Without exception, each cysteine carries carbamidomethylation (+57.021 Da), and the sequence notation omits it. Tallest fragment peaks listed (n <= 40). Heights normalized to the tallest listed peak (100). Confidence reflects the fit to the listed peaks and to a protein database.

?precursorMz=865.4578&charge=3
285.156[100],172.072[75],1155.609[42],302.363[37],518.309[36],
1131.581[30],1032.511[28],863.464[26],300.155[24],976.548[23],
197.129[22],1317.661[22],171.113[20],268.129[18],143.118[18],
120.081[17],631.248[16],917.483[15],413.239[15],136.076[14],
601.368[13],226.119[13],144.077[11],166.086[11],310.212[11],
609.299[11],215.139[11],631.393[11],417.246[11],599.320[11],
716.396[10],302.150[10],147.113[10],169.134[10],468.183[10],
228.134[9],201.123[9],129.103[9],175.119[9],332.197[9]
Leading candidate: NGIPVIAQHTGADSASVIFDALQAAK [0.90]
PTMs: none | Formula: C114H184N32O37 | Theoretical neutral mass: 2593.3500 Da | Error: +0.6 ppm | Intensity explained: 60% | Cleavages seen: 8 of 25 | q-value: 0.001 | Source protein: Signal recognition particle receptor FtsY (ftsY, A0A4V4PB81) | Observed mass: 2593.352 Da | Order taken from the database: N1-G2, P4-V17, A21-L22, Q23-A25
Assignments:
120.08: Imm-F
129.10: y1-H2O
143.12: GI-CO internal
144.08: a2
147.11: y1
169.13: PV-CO internal
171.11: GI internal
172.07: b2
197.13: PV internal
201.12: y2-NH3
268.13: b3-NH3
285.16: b3
300.16: DAL internal
310.21: IPV internal
417.25: y4
601.37: y6
716.40: y7
863.46: y8
976.55: y9
1155.61: y23 2+

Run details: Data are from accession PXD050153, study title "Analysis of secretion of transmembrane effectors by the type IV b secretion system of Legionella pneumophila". The sample analysed here came from Legionella pneumophila. The protease used was trypsin. Spectra were acquired by HCD fragmentation; the instrument was Q Exactive.